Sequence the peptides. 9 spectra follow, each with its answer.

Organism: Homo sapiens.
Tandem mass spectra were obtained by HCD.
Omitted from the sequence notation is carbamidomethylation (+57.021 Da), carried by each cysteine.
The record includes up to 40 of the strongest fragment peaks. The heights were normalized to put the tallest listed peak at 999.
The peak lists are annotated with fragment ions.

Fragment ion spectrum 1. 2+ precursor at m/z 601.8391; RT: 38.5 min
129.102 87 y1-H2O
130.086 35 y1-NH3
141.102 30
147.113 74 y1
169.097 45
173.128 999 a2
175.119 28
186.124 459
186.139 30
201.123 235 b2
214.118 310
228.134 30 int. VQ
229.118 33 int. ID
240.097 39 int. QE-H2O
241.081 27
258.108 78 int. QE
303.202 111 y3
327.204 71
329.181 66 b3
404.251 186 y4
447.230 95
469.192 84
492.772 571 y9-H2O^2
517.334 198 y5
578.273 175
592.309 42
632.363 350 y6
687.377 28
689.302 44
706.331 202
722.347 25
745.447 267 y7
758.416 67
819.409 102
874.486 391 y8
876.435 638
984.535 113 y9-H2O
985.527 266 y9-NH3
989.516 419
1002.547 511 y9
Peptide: TVQEIDLTGVK (0.90)
Formula: C52H91N13O19; Measured neutral mass: 1201.664 Da; Order not shown by the fragments: T1-V2, G9-V10

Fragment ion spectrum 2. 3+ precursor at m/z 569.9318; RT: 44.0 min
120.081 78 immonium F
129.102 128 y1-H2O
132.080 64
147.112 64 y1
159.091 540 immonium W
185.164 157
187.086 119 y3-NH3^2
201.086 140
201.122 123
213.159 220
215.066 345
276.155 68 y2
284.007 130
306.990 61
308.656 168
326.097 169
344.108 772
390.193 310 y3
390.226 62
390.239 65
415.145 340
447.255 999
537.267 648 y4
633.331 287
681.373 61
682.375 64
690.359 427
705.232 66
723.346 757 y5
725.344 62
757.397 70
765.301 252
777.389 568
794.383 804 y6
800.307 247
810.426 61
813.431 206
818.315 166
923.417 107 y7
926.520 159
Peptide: [Carbamyl]-QN[Deamidated]RRDAEAWFNEK (0.90); [Carbamyl]-Q[Deamidated]NRRDAEAWFNEK (0.10)
The doubt is over which residue is modified.
Formula: C72H106N24O25; Measured neutral mass: 1706.774 Da; Order not shown by the fragments: Q1-A6

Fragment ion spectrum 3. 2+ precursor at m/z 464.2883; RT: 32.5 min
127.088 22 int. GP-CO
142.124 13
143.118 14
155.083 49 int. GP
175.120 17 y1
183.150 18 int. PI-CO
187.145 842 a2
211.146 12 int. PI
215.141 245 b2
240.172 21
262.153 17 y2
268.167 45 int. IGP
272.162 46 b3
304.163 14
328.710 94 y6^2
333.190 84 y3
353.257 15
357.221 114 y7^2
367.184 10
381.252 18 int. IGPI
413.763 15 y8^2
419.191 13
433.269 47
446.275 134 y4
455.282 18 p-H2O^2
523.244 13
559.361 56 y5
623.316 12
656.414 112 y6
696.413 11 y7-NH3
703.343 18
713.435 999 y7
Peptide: TIGPILASR (0.99)
Formula: C41H74N12O12; Measured neutral mass: 926.562 Da; Order not shown by the fragments: none

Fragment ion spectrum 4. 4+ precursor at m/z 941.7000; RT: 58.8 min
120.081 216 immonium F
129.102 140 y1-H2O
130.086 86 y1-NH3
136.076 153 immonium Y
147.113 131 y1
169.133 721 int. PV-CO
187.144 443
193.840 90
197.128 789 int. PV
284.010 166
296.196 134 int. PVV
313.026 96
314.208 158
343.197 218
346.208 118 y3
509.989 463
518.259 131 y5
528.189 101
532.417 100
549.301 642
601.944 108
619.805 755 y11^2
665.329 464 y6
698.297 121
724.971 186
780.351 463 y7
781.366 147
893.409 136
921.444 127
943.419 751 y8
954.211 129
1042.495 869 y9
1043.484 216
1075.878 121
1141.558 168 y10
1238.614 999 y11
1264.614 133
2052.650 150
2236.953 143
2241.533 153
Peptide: [Acetyl]-YQKYPVKYGEGKCWTDNGPVIPVVYDFGDAQK (0.90)
Formula: C174H251N41O51S; Measured neutral mass: 3762.771 Da; Order not shown by the fragments: Y1-I21, G28-D29, A30-Q31

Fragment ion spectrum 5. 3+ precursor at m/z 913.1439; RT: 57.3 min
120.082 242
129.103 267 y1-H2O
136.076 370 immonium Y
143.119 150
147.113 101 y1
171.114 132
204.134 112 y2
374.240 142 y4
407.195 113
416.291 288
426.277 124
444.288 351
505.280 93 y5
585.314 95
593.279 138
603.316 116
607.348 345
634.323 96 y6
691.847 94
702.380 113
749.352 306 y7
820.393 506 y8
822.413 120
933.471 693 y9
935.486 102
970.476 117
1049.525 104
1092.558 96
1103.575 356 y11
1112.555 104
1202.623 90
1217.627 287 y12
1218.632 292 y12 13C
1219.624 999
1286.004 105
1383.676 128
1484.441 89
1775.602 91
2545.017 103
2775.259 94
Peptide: LDWLVTMYEKKLNGILADEMGLGK (0.90)
Formula: C124H201N29O36S2; Measured neutral mass: 2736.410 Da; Order not shown by the fragments: L1-L12, G14-I15, G21-L22

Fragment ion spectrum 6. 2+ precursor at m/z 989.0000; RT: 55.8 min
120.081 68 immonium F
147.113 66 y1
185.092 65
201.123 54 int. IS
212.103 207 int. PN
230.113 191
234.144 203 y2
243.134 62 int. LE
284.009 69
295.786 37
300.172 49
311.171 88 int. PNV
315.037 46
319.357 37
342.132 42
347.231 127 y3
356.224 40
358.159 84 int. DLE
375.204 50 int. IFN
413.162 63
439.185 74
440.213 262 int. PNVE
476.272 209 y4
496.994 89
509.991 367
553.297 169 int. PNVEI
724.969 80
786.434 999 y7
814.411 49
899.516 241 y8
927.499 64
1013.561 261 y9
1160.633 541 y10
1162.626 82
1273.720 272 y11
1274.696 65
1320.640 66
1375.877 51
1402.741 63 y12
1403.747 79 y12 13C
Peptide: [Carbamyl]-ATMDLEIFNLPNVEISK (0.99)
Formula: C87H141N21O29S; Measured neutral mass: 1975.985 Da; Order not shown by the fragments: A1-L5, P11-V13

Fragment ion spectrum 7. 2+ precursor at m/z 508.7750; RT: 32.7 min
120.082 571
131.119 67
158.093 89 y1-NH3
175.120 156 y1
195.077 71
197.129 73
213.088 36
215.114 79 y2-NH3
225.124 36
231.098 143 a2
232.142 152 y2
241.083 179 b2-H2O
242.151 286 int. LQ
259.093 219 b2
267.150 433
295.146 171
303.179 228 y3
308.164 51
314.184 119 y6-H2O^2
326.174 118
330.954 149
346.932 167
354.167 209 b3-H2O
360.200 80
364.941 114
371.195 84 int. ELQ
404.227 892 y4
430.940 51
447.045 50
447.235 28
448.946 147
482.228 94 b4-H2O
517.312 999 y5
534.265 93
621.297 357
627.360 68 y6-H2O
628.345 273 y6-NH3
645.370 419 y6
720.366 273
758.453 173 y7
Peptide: Q[Deamidated]ELQITAGR (0.99)
Formula: C42H73N13O16; Measured neutral mass: 1015.535 Da; Order not shown by the fragments: Q1-E2

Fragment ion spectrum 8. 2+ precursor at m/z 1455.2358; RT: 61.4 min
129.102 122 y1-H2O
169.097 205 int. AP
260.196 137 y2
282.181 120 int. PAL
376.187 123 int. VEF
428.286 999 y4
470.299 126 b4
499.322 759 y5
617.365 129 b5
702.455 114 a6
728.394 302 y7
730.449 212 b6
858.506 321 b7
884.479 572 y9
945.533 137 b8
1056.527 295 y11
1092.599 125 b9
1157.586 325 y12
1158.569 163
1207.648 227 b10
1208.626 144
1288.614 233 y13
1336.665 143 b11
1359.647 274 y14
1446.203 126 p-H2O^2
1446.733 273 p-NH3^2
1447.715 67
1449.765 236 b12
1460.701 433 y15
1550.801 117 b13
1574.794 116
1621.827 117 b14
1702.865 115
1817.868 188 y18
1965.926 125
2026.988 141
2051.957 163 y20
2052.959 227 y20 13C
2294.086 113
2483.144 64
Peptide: KIVEFLQSFDEITAMTGDGVNDAPALK (0.99)
Formula: C129H205N31O43S; Measured neutral mass: 2908.457 Da; Order not shown by the fragments: K1-E4, G17-D18, G19-V20, N21-D22, P24-A25, L26-K27

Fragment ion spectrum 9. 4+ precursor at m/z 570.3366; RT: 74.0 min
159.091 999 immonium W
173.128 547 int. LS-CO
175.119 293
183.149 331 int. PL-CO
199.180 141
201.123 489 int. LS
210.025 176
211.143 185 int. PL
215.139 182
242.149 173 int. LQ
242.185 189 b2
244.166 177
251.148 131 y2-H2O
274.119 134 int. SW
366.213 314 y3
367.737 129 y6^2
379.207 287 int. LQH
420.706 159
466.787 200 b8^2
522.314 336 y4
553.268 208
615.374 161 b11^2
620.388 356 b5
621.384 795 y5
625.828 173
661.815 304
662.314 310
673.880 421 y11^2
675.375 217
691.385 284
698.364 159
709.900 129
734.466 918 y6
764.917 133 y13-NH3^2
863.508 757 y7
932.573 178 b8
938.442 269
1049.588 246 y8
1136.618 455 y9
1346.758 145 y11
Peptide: LKLQHIQAPLSWELVRPHI (0.99)
Formula: C107H172N30O25; Measured neutral mass: 2277.317 Da; Order not shown by the fragments: L1-K2, L3-H5, I6-A8, P9-L10, P17-I19